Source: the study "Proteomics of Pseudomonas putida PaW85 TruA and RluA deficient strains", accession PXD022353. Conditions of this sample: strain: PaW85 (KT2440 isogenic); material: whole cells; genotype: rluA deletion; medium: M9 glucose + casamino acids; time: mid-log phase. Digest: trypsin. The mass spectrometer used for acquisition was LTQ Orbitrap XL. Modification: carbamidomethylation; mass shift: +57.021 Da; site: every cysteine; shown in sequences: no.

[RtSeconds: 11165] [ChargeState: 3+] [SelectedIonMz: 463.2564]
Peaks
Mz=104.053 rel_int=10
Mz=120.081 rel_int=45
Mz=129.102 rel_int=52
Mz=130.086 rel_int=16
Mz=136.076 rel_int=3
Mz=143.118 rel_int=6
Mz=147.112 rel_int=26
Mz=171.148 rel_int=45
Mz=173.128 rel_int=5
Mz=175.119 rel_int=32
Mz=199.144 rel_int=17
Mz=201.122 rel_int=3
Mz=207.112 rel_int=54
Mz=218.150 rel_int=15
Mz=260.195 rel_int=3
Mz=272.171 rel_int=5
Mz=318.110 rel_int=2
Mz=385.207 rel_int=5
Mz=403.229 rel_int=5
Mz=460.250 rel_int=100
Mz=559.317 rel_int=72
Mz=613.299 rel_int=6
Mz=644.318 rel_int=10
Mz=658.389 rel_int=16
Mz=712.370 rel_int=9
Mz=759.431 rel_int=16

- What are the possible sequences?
  VVADMLTVVGIDR (prob. 99%)

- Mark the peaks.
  {"immonium M": 104.053, "a2": 171.148, "internal TV-CO": 173.128, "y1": 175.119, "b2": 199.144, "internal TV": 201.122, "internal ADM": 318.110, "b4": 385.207, "y3": 403.229, "y4": 460.250, "y5": 559.317, "y6": 658.389, "b7-H2O": 712.370, "y7": 759.431}

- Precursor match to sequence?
  The deviation from the calculated m/z of 463.2586 is -4.8 ppm.